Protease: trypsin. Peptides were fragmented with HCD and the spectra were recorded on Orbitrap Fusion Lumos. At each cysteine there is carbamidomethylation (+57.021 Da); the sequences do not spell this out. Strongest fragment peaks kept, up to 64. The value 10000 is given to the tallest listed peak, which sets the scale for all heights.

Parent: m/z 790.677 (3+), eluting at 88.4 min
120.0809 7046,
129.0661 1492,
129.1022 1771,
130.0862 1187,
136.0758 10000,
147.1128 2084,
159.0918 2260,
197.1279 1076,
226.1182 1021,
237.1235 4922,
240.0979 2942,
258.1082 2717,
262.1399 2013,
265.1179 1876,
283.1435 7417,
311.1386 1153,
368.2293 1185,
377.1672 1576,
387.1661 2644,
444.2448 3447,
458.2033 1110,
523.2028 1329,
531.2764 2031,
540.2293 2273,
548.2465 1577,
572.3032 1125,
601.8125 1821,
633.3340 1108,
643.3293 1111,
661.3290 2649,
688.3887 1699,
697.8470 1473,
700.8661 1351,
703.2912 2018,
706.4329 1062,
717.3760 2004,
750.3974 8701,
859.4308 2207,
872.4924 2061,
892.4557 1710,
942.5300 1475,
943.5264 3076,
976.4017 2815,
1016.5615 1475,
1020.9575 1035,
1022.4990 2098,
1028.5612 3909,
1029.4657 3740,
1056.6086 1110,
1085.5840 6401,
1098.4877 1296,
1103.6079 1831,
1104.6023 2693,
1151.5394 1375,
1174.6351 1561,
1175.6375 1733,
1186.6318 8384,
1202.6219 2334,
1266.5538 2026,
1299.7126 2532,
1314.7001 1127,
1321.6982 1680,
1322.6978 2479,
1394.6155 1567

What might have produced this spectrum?
1) FEDRIPTYEDQWSYYDDK: confident

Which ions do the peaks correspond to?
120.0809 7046 [imm. F],
129.0661 1492 [unassigned],
129.1022 1771 [y1-18],
130.0862 1187 [y1-17],
136.0758 10000 [imm. Y],
147.1128 2084 [y1],
159.0918 2260 [imm. W],
197.1279 1076 [unassigned],
226.1182 1021 [unassigned],
237.1235 4922 [unassigned],
240.0979 2942 [unassigned],
258.1082 2717 [unassigned],
262.1399 2013 [y2],
265.1179 1876 [unassigned],
283.1435 7417 [unassigned],
311.1386 1153 [unassigned],
368.2293 1185 [unassigned],
377.1672 1576 [y3],
387.1661 2644 [unassigned],
444.2448 3447 [unassigned],
458.2033 1110 [unassigned],
523.2028 1329 [y4-17],
531.2764 2031 [unassigned],
540.2293 2273 [y4],
548.2465 1577 [b4],
572.3032 1125 [unassigned],
601.8125 1821 [unassigned],
633.3340 1108 [a5],
643.3293 1111 [b5-18],
661.3290 2649 [b5],
688.3887 1699 [unassigned],
697.8470 1473 [unassigned],
700.8661 1351 [unassigned],
703.2912 2018 [y5],
706.4329 1062 [unassigned],
717.3760 2004 [unassigned],
750.3974 8701 [unassigned],
859.4308 2207 [b7],
872.4924 2061 [unassigned],
892.4557 1710 [unassigned],
942.5300 1475 [unassigned],
943.5264 3076 [unassigned],
976.4017 2815 [y7],
1016.5615 1475 [unassigned],
1020.9575 1035 [unassigned],
1022.4990 2098 [b8],
1028.5612 3909 [unassigned],
1029.4657 3740 [unassigned],
1056.6086 1110 [unassigned],
1085.5840 6401 [unassigned],
1098.4877 1296 [unassigned],
1103.6079 1831 [unassigned],
1104.6023 2693 [unassigned],
1151.5394 1375 [b9],
1174.6351 1561 [unassigned],
1175.6375 1733 [unassigned],
1186.6318 8384 [unassigned],
1202.6219 2334 [unassigned],
1266.5538 2026 [b10],
1299.7126 2532 [unassigned],
1314.7001 1127 [unassigned],
1321.6982 1680 [unassigned],
1322.6978 2479 [unassigned],
1394.6155 1567 [b11]
Another precursor seems to contribute: GPQITGPSLEGDLGLK (2+), giving y10 1028.5612, y11 1085.5840, y12 1186.6318, y13 1299.7126